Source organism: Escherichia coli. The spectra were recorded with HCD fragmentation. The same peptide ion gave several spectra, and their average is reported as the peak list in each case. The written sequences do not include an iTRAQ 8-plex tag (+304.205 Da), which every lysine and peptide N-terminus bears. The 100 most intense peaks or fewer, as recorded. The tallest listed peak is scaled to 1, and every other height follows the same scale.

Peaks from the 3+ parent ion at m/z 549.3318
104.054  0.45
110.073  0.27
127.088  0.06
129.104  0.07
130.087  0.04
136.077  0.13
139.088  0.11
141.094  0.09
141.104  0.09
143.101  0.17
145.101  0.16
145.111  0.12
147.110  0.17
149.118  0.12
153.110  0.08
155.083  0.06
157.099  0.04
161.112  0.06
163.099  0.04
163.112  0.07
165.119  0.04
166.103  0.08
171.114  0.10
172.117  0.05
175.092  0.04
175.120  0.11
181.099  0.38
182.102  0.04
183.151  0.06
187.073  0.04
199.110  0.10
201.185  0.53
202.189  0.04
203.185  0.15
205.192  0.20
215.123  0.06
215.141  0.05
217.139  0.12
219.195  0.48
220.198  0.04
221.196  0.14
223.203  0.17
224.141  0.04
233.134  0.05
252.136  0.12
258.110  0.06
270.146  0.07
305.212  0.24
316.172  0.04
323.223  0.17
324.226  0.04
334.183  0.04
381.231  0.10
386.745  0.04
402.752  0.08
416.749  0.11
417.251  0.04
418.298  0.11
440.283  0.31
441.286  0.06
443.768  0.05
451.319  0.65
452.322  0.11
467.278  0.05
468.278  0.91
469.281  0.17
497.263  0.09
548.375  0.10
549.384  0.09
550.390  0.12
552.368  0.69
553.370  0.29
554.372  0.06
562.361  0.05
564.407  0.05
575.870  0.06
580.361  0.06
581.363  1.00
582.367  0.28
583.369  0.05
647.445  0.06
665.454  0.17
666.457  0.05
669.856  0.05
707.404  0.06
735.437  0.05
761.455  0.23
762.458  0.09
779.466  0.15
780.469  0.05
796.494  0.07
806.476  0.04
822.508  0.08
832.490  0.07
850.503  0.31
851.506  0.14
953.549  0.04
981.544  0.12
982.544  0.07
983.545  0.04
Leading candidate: YLPTAMLTK
Estimated confidence: secure
Alternatives: n/a
PTMs: only the fixed ones | Formula: C62[13C]14H128N16[15N]2O19S | Monoisotopic mass: 1644.9734 Da | Bonds covered: 7 of 8 | Protein's organism: Escherichia coli
Peak identities: 451.319 y1 +K; 552.368 y2 +T; 665.454 y3 +L; 796.494 y4 +M; 468.278 b1 +Y; 581.363 b2 +L; 779.466 b4 +PT; 850.503 b5 +A; 981.544 b6 +M; 647.445 y3-H2O; 761.455 b4-H2O; 832.490 b5-H2O; 440.283 a1; 822.508 a5; 953.549 a6; 171.114 int. PT-CO; 181.099 int. PT-H2O; 199.110 int. PT; 215.141 int. LT; 252.136 int. PTA-H2O; 270.146 int. PTA; 316.172 int. AML; 104.054 imm(M); 136.077 imm(Y); 305.212 whole tag; 182.102 int. PT-H2O 13C; 441.286 a1 13C; 452.322 y1 13C; 469.281 b1 13C; 553.370 y2 13C; 554.372 y2 13C2; 582.367 b2 13C; 583.369 b2 13C2; 666.457 y3 13C; 762.458 b4-H2O 13C; 780.469 b4 13C; 851.506 b5 13C; 982.544 b6 13C; 983.545 b6 13C2